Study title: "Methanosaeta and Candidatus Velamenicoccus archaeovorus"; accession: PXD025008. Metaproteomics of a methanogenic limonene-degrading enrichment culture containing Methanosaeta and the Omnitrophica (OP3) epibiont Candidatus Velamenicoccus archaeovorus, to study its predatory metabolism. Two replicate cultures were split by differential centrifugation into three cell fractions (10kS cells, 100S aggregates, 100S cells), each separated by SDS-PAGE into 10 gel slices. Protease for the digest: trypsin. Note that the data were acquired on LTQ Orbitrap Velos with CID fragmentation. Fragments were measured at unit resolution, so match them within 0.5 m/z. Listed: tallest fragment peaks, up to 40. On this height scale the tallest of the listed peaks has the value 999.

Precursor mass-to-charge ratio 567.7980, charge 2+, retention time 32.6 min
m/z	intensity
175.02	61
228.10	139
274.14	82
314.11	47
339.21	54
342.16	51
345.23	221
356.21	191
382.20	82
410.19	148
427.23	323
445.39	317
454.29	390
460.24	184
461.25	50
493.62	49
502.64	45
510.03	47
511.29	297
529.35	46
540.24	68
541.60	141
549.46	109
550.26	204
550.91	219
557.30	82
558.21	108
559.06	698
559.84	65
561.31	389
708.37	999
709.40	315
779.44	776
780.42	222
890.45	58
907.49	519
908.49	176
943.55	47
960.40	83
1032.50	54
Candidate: LNQAFTDAVR
Reliability: 99%
PTMs: none | Formula: C49H79N15O16 | Calculated monoisotopic mass: 1133.5829 Da | Mass error: -1.3 ppm | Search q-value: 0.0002 | Observed mass: 1133.581 Da
Peak assignments: 175.02 is y1, 228.10 is b2, 274.14 is y2, 339.21 is b3-NH3, 345.23 is y3, 356.21 is b3, 410.19 is b4-NH3, 427.23 is b4, 445.39 is y8-H2O²⁺, 454.29 is y8²⁺, 460.24 is y4, 461.25 is y4 M+1, 511.29 is y9²⁺, 557.30 is b5-NH3, 559.06 is p-H2O²⁺, 561.31 is y5, 708.37 is y6, 709.40 is y6 M+1, 779.44 is y7, 780.42 is y7 M+1, 890.45 is y8-NH3, 907.49 is y8, 908.49 is y8 M+1, 943.55 is b9-NH3, 960.40 is b9